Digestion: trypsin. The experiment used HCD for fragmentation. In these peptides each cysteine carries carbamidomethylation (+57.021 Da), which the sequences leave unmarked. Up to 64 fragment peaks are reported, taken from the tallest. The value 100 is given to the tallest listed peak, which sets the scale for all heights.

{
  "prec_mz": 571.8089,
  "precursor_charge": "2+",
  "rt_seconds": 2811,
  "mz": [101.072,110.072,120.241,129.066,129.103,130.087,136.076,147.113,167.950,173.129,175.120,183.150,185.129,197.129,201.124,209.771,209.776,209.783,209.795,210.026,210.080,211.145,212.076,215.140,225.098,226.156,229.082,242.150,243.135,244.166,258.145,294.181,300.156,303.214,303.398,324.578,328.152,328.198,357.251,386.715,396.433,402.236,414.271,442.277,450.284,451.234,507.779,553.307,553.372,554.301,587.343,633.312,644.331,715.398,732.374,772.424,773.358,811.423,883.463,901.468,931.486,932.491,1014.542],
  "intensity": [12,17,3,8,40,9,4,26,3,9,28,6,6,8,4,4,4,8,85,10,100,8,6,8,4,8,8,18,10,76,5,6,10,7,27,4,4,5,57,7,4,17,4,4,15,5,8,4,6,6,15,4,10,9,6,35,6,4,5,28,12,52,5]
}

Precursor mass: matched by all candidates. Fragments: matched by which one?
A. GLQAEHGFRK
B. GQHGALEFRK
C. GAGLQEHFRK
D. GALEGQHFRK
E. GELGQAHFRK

The answer is D, GALEGQHFRK.

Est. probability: 99%
What each peak is: {"101.072": "a2", "110.072": "immonium H", "129.066": "b2", "129.103": "y1-H2O", "130.087": "y1-NH3", "147.113": "y1", "242.150": "b3", "300.156": "int(LEG)", "303.214": "y2", "386.715": "y6²⁺", "450.284": "y3", "451.234": "y7²⁺", "507.779": "y8²⁺", "587.343": "y4", "715.398": "y5", "772.424": "y6", "883.463": "y7-H2O", "901.468": "y7", "1014.542": "y8"}